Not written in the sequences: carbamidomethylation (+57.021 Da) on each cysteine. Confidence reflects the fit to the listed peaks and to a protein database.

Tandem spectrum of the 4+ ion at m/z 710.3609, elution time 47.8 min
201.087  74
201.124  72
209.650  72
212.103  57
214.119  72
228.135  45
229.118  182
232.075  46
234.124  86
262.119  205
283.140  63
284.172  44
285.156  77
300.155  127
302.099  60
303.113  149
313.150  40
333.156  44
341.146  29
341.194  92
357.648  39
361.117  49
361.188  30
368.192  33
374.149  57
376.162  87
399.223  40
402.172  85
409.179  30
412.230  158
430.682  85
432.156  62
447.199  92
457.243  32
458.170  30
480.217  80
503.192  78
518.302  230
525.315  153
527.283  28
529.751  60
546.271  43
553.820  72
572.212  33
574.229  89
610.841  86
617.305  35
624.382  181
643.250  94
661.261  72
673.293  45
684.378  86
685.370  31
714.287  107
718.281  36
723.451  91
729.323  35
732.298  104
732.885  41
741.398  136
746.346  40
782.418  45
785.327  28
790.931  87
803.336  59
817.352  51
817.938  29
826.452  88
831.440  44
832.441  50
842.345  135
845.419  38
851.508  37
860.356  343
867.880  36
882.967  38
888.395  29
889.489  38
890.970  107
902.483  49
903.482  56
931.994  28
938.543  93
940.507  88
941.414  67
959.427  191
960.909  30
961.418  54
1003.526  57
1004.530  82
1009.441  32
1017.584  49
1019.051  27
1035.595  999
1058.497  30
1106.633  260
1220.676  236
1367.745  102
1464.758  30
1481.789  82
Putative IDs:
- AACAEASAAGVVEAVNFNAPSQVVIAGHK [0.99]
Modifications: only the fixed ones
Mass error: +0.5 ppm
Intensity explained: 80%
Bond coverage: 25 of 28
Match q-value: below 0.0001
From protein: Malonyl CoA-acyl carrier protein transacylase (fabD, Q0K8M0)
Taxon: Cupriavidus necator
Precursor neutral mass: 2837.414 Da
Residues the ladder does not order: A1-C3, H28-K29
Marked peaks:
| m/z | ion |
|---|---|
| 201.087 | AE internal |
| 201.124 | VE-CO internal |
| 214.119 | VN internal |
| 228.135 | QV internal |
| 229.118 | VE internal |
| 232.075 | AC internal |
| 234.124 | NF-CO internal |
| 262.119 | NF internal |
| 283.140 | NAP internal |
| 284.172 | y2 |
| 285.156 | AVN internal |
| 300.155 | VEA internal |
| 303.113 | b3 |
| 313.150 | PSQ internal |
| 333.156 | FNA internal |
| 341.194 | y3 |
| 361.117 | CAE internal |
| 361.188 | VNF internal |
| 374.149 | b4 |
| 376.162 | NFN internal |
| 399.223 | VVEA internal |
| 412.230 | y4 |
| 432.156 | ACAE internal |
| 447.199 | NFNA internal |
| 503.192 | b5 |
| 518.302 | y10(2+) |
| 525.315 | y5 |
| 553.820 | y11(2+) |
| 574.229 | b6 |
| 610.841 | y12(2+) |
| 624.382 | y6 |
| 643.250 | b7-H2O |
| 661.261 | b7 |
| 684.378 | y13(2+) |
| 714.287 | b8-H2O |
| 723.451 | y7 |
| 732.298 | b8 |
| 732.885 | y14-NH3(2+) |
| 741.398 | y14(2+) |
| 782.418 | y15-NH3(2+) |
| 785.327 | b9-H2O |
| 790.931 | y15(2+) |
| 803.336 | b9 |
| 817.938 | y16-NH3(2+) |
| 826.452 | y16(2+) |
| 842.345 | b10-H2O |
| 851.508 | y8 |
| 860.356 | b10 |
| 890.970 | y17(2+) |
| 931.994 | y18-NH3(2+) |
| 938.543 | y9 |
| 940.507 | y18(2+) |
| 941.414 | b11-H2O |
| 959.427 | b11 |
| 1017.584 | y10-H2O |
| 1035.595 | y10 |
| 1058.497 | b12 |
| 1106.633 | y11 |
| 1220.676 | y12 |
| 1367.745 | y13 |
| 1464.758 | y14-NH3 |
| 1481.789 | y14 |

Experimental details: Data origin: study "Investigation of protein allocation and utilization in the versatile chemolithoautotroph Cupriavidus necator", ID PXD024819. The biological material was derived from Cupriavidus necator H16. Sample conditions: strain: H16 (DSM 428); genome: GCA_000009285.2; material: whole cells; setting: chemostat steady state; medium: minimal medium, ammonium limitation (fructose carbon source); dilution rate: 0.25 per hour. enzyme=trypsin. Spectra from Q Exactive HF, fragmentation method HCD.